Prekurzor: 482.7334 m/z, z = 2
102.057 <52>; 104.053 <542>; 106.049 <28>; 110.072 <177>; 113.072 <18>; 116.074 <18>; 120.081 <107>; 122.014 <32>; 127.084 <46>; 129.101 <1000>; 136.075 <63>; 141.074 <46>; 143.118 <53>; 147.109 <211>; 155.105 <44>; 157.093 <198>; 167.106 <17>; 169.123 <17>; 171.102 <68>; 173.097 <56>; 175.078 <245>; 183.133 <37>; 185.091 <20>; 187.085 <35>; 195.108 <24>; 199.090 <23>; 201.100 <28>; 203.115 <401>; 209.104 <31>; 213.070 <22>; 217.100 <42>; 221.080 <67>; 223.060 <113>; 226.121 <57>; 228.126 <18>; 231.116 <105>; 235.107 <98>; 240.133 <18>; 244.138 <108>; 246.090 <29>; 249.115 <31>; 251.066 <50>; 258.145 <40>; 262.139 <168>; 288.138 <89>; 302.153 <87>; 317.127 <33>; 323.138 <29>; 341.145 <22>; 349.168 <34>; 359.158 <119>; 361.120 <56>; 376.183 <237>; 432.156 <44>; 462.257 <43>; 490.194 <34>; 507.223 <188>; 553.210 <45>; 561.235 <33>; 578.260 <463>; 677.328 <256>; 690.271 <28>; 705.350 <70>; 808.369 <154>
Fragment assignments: {"104.053": "imm M", "129.101": "a2", "231.116": "int VM", "246.090": "int MN", "262.139": "y2", "288.138": "b3", "302.153": "int MVA", "317.127": "int AMN", "359.158": "y3-NH3", "361.120": "int MND", "376.183": "y3", "432.156": "int AMND", "490.194": "y4-NH3", "507.223": "y4", "561.235": "y5-NH3", "578.260": "y5", "677.328": "y6", "808.369": "y7"}
Putative peptide: GVMVAMNDK, probability 99%
Calculated monoisotopic mass: 963.4518 Da
Explained intensity: 55%
Measured neutral mass: 963.452 Da
Stretches of unproven order: G1-V2, D8-K9

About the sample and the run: The analysed material came from Campylobacter jejuni subsp. jejuni 81116. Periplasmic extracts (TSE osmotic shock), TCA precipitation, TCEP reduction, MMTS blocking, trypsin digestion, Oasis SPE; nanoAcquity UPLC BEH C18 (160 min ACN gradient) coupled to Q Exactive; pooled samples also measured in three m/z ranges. Digestion of the proteins employed trypsin. Instrument = Q Exactive.